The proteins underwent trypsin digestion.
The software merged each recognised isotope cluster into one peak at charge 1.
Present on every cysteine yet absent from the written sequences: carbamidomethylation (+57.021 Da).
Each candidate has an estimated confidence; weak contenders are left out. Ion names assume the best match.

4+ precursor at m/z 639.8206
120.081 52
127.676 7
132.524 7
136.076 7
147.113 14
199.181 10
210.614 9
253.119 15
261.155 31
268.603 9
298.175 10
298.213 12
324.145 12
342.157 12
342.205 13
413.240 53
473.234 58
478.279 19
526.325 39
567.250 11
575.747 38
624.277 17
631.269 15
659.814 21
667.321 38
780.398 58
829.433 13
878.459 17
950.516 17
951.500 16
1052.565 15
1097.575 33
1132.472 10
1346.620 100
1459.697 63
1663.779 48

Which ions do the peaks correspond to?
m/z 147.113: y1 +K
m/z 261.155: y2 +N
m/z 473.234: y4 +PD
m/z 667.321: y6 +GH
m/z 780.398: y7 +L
m/z 950.516: y9 +GI
m/z 1097.575: y10 +F
m/z 342.157: b3 +GFH
m/z 575.747: b11^2
m/z 624.277: b12^2 +P
m/z 1346.620: b13 +V
m/z 1459.697: b14 +L
m/z 1663.779: b16 +FG
m/z 324.145: b3-H2O
m/z 1132.472: b11-H2O
m/z 298.175: PTV internal
m/z 120.081: imm F

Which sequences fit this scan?
GFHGPTVDHDSPVLFGILGHPDNK, 99%

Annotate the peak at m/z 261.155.
The signal at m/z 261.155 is annotated y2: the last 2 residues (NK), charge 1+.

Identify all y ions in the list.
y1, y2, y4, y6, y7, y9 and y10.

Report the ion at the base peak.
m/z 1346.620 is labelled b13, which refers to the first 13 residues (GFHGPTVDHDSPV), charge 1+.

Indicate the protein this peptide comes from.
WD repeat-containing protein 7 isoform X1 (LOC113504196, A0A7E5WN36, Trichoplusia ni), residues 301 to 324 (not unique: other genes encoding it, 1).